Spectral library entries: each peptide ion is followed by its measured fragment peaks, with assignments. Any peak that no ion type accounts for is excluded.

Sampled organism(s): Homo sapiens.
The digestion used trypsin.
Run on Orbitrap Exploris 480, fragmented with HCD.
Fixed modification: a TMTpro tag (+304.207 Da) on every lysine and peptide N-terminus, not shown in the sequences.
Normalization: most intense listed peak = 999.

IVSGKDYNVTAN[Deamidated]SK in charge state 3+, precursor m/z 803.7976
136.08 258 immonium Y
305.21 999 intact tag
390.30 417 a1
418.30 769 b1
451.32 512 y1
517.37 327 b2
538.35 880 y2
604.40 155 b3
604.88 189 b6 2+
605.35 87 GKD internal
653.38 517 y3
676.43 122 VSGK internal
724.42 235 y4
743.43 177 b8 2+
792.97 85 b9 2+
825.47 257 y5
924.53 88 y6
1201.64 91 y8
ID confidence: firm